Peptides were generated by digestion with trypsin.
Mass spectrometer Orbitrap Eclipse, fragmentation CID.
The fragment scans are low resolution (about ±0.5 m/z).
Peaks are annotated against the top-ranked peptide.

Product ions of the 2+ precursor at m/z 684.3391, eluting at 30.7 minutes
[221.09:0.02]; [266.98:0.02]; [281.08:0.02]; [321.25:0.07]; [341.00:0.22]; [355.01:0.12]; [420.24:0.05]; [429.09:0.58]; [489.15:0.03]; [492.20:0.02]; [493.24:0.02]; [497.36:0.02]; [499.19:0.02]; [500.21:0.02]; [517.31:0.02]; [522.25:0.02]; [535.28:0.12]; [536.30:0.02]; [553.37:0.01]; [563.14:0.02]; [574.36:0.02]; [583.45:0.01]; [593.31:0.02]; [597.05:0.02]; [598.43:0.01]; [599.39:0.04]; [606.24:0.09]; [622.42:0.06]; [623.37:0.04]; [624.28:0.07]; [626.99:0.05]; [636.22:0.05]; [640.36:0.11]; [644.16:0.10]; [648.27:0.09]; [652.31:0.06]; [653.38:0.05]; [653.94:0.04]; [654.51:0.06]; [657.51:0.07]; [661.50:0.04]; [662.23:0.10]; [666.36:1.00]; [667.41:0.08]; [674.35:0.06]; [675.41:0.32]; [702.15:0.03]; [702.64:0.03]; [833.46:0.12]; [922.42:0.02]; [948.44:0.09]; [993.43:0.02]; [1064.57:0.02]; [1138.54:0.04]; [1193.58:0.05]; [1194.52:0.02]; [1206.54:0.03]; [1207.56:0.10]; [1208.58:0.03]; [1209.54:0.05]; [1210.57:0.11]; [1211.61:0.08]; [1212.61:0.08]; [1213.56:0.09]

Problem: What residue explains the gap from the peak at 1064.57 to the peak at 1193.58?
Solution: Between the peaks lies a gap of 129.01, matching glutamate (E), for which the residue mass is 129.04.

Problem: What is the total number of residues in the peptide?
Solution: The peptide has 10 residues.

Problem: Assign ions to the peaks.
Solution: 833.46: y8, 948.44: y9, 420.24: b1, 535.28: b2, 622.42: b3, 993.43: b7, 1064.57: b8, 1193.58: b9, 657.51: y6-H2O, 517.31: b2-H2O, 536.30: b2 M+1, 1194.52: b9 M+1

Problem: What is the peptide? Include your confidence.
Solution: [+304.2071]-DDSATQAAER, 99%

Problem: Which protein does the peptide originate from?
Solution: Peptidase S33 tripeptidyl aminopeptidase-like C-terminal domain-containing protein (KY5_5291c, A0A291QF19), residues 172 to 181.